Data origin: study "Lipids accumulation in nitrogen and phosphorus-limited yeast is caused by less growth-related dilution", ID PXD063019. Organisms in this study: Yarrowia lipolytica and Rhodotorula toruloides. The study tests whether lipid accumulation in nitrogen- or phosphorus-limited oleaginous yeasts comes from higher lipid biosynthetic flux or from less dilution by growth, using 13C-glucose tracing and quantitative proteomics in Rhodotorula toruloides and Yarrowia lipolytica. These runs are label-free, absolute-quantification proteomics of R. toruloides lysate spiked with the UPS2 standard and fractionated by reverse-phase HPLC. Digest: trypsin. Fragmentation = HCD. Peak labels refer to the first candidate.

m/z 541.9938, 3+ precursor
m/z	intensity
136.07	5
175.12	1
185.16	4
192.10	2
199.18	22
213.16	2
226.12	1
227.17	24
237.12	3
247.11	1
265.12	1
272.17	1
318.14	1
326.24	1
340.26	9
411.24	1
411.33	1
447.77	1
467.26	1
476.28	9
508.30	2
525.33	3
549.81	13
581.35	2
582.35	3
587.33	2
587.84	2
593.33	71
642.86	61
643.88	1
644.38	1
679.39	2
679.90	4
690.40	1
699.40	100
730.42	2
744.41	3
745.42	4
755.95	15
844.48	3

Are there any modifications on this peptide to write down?
No modification to report.

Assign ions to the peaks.
175.12: y1
272.17: y2
525.33: y4
447.77: y8(2+)
476.28: y9(2+)
549.81: y10(2+)
593.33: y11(2+)
642.86: y12(2+)
699.40: y13(2+)
755.95: y14(2+)
227.17: b2
340.26: b3
411.24: y3-17
508.30: y4-17
690.40: y13-18(2+)
199.18: a2
185.16: int LV-28
213.16: int LV
326.24: int LLV

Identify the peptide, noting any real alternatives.
ILLVSFGGQAIPRPR, probability 0.99

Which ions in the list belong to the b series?
b2 and b3.

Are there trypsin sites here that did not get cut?
The peptide contains none.

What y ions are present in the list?
y1, y2, y4, y8, y9, y10, y11, y12, y13 and y14.